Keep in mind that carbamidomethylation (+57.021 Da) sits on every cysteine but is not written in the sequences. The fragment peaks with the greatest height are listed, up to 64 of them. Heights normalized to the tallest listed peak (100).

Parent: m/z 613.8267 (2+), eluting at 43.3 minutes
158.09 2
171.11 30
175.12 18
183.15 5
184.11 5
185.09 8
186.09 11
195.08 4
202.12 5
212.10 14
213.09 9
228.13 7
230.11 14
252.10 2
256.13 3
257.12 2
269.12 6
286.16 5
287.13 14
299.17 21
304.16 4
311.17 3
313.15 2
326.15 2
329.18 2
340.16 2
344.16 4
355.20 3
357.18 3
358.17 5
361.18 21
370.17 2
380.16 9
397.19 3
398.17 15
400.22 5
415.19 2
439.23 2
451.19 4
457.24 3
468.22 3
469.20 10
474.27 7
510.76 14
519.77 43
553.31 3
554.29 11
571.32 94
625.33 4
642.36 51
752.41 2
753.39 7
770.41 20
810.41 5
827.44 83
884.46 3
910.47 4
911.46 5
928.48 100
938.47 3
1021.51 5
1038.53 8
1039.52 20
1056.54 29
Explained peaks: [(158.09, "y1-NH3"), (171.11, "b2"), (175.12, "y1"), (186.09, "internal-GQ"), (202.12, "internal-QT-CO"), (212.10, "internal-QT-H2O"), (228.13, "internal-VQ"), (230.11, "internal-QT"), (257.12, "internal-GQA"), (287.13, "y2-NH3"), (299.17, "b3"), (304.16, "y2"), (311.17, "internal-VQT-H2O"), (329.18, "internal-VQT"), (344.16, "y3-NH3"), (358.17, "internal-TGQA"), (361.18, "y3"), (400.22, "b4"), (439.23, "b5-H2O"), (457.24, "b5"), (474.27, "y4"), (519.77, "y10-H2O++"), (553.31, "y5-H2O"), (554.29, "y5-NH3"), (571.32, "y5"), (625.33, "y6-NH3"), (642.36, "y6"), (752.41, "y7-H2O"), (753.39, "b8"), (770.41, "y7"), (810.41, "y8-NH3"), (827.44, "y8"), (910.47, "y9-H2O"), (911.46, "y9-NH3"), (928.48, "y9"), (1038.53, "y10-H2O"), (1039.52, "y10-NH3"), (1056.54, "y10")]
Call: AVQTGQAPIGER
Confidence: very high, 99%
Runners-up: none in contention
Formula: C51H87N17O18; Monoisotopic mass: 1225.6415 Da; Precursor mass error: -2.2 ppm; Explained intensity: 83%; Bond coverage: 10 of 11; From protein: Bacterial extracellular solute-binding protein, family 7 (SPO3665, Q5LM98); Residues: 76-87; Taxon: Ruegeria pomeroyi; Observed mass: 1225.639 Da; Order taken from the database: A1-V2

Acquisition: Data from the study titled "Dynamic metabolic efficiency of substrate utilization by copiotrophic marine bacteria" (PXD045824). Organisms in this study: Alteromonas macleodii and Ruegeria pomeroyi DSS-3. Sample conditions: strain: DSS-3; material: cells; medium: acetate. Proteolytic enzyme: trypsin. MS instrument: Orbitrap Fusion.